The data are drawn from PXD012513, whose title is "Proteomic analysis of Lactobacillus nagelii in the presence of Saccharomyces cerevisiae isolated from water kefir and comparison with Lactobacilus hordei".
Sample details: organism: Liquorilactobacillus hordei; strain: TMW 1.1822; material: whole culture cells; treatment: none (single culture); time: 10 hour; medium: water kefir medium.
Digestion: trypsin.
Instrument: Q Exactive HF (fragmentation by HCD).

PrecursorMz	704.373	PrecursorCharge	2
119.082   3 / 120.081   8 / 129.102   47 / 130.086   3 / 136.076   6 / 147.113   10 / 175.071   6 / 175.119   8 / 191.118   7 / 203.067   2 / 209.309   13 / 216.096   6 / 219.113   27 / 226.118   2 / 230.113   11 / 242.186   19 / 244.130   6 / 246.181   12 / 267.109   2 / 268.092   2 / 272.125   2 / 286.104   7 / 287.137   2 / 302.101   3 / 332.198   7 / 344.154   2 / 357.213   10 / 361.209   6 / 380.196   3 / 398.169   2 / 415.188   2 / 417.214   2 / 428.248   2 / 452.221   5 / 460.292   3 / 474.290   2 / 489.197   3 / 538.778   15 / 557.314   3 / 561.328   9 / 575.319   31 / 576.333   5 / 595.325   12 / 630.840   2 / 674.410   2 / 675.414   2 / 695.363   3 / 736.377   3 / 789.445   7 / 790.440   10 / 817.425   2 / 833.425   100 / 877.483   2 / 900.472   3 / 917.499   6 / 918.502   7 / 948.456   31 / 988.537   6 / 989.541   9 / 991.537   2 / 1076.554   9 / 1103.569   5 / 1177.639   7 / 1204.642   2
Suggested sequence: FALKDPGNIYNR (secure)
Molecular formula: C64H98N18O18 | Explained intensity: 57% | Protein match: O-acetylhomoserine aminocarboxypropyltransferase (BSQ49_09370, A0A3S6QQL2) | Position in protein: 47-58 | Taxon: Liquorilactobacillus hordei | Precursor neutral mass: 1406.731 Da | Stretches of unproven order: G7-I9, Y10-N11
Peak identities: 175.119 [y1 +R], 452.221 [y3 +YN], 736.377 [y6 +GNI], 833.425 [y7 +P], 417.214 [y7^2], 948.456 [y8 +D], 1076.554 [y9 +K], 538.778 [y9^2], 595.325 [y10^2 +L], 630.840 [y11^2 +A], 219.113 [b2 +FA], 332.198 [b3 +L], 460.292 [b4 +K], 575.319 [b5 +D], 557.314 [b5-18], 191.118 [a2], 695.363 [p-18^2], 242.186 [internal LK], 244.130 [internal KD], 357.213 [internal LKD], 428.248 [internal ALKD], 120.081 [Imm-F], 136.076 [Imm-Y]